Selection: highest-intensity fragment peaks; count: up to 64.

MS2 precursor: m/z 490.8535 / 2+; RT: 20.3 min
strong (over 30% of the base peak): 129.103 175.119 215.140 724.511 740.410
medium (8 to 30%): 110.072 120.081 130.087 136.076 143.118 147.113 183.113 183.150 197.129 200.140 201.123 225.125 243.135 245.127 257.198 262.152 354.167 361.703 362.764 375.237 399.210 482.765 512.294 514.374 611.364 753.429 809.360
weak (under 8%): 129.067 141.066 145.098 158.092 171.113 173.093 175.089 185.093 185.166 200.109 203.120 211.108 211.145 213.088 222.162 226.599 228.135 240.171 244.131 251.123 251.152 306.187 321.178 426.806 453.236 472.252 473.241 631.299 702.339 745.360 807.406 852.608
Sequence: KKPLILLR (0.98)
Formula: C47H89N13O9
Theoretical neutral mass: 979.6906 Da
Precursor mass error: +1.9 ppm
Bond coverage: 4 of 7
Annotated peaks: 724.511: y6+; 175.119: y1+; 257.198: b2+; 362.764: y6++; 514.374: y4+; 158.092: y1-NH3+; 426.806: y7++; 852.608: y7+; 240.171: b2-NH3+
Looks chimeric with: ELEVIHSR [z=2] - 243.135: b2+; 262.152: y2+; 399.210: y3+; 512.294: y4+; 611.364: y5+; 740.410: y6+

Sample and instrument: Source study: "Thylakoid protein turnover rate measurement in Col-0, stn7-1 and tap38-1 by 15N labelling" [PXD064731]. Species: Arabidopsis thaliana. Recorded for this sample: strain: Col-0; genotype: wild type; treatment: 15N metabolic labelling. enzyme=trypsin. Measured on Orbitrap Exploris 240 (HCD).